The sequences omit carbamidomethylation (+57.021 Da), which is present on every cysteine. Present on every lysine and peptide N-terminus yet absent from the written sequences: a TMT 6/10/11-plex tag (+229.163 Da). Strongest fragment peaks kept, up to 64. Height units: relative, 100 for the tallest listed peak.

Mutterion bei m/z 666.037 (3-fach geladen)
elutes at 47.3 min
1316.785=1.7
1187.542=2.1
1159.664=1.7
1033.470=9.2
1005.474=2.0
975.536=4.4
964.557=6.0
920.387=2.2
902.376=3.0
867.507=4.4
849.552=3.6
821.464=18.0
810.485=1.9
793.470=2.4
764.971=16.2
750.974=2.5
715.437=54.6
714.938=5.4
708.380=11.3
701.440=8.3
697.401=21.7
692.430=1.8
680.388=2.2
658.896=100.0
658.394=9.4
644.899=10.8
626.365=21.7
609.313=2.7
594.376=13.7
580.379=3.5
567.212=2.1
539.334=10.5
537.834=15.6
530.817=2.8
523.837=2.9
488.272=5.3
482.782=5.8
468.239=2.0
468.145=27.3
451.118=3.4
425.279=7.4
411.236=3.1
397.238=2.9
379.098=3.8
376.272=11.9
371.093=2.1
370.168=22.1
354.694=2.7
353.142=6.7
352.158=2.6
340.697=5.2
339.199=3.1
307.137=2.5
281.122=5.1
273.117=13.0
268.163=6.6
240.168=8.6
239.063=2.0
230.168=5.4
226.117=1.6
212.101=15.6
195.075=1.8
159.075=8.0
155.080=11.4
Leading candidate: YKVPQLEIVPNS[Phospho]A - firm
Modifications: phosphorylation on S12 | Chemical formula: C83[13C]8H149N18[15N]2O27P | Source protein: Alpha-S1-casein (CSN1S1, P02662) | Protein's organism: Bos taurus | Precursor neutral mass: 1995.089 Da | Order taken from the database: Y1-V3, P4-Q5, N11-A13
Annotated peaks:
159.08,y2-H3PO4
212.10,internal-PN
226.12,internal-PQ
230.17,cleaved tag
273.12,y3-H3PO4
339.20,internal-PQL
370.17,y4-H3PO4
371.09,y3
379.10,internal-PNS[Phospho]
425.28,b3^2
451.12,y4-NH3
468.15,y4
468.24,internal-PQLE
537.83,b5^2
567.21,y5
594.38,b6^2
658.90,b7^2
680.39,internal-PQLEIV
715.44,b8^2
764.97,b9^2
849.55,b3
1316.79,b7

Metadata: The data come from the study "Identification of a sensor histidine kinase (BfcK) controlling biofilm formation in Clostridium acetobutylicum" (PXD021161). The biological source of the sample is Clostridium acetobutylicum. Sample details: medium: P2 fermentation medium. Protease for the digest: trypsin. Measured on Q Exactive (HCD).